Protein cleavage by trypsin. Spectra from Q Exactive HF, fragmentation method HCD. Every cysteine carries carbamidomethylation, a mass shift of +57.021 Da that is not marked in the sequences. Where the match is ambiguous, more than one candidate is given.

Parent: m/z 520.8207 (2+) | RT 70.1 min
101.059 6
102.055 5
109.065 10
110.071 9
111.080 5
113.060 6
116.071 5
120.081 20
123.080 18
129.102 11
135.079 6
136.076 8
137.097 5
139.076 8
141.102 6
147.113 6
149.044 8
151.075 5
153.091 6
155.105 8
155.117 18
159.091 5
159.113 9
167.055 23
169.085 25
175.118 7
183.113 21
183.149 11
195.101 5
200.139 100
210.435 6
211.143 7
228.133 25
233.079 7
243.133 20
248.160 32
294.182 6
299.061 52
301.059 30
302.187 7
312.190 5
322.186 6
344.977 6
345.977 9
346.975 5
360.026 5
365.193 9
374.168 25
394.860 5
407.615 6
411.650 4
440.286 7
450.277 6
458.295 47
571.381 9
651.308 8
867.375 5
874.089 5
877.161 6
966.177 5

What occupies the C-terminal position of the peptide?
That is lysine (K).

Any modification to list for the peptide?
Negative.

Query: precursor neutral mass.
Take the m/z, subtract 1.00728, multiply what remains by 2, and you get 1039.627 Da.

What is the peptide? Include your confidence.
{"NLIELPITK": "99%"}

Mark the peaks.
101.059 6 ?
102.055 5 imm E
109.065 10 ?
110.071 9 ?
111.080 5 ?
113.060 6 ?
116.071 5 ?
120.081 20 ?
123.080 18 ?
129.102 11 y1-H2O
135.079 6 ?
136.076 8 ?
137.097 5 ?
139.076 8 ?
141.102 6 ?
147.113 6 y1
149.044 8 ?
151.075 5 ?
153.091 6 ?
155.105 8 ?
155.117 18 ?
159.091 5 ?
159.113 9 ?
167.055 23 ?
169.085 25 ?
175.118 7 ?
183.113 21 ?
183.149 11 ?
195.101 5 ?
200.139 100 a2
210.435 6 ?
211.143 7 ?
228.133 25 b2
233.079 7 ?
243.133 20 ?
248.160 32 y2
294.182 6 int PIT-H2O
299.061 52 ?
301.059 30 ?
302.187 7 ?
312.190 5 int PIT
322.186 6 ?
344.977 6 ?
345.977 9 ?
346.975 5 ?
360.026 5 ?
365.193 9 ?
374.168 25 ?
394.860 5 ?
407.615 6 ?
411.650 4 ?
440.286 7 y4-H2O
450.277 6 ?
458.295 47 y4
571.381 9 y5
651.308 8 ?
867.375 5 ?
874.089 5 ?
877.161 6 ?
966.177 5 ?

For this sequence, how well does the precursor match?
Calculated m/z: 520.8211; error: -0.9 ppm.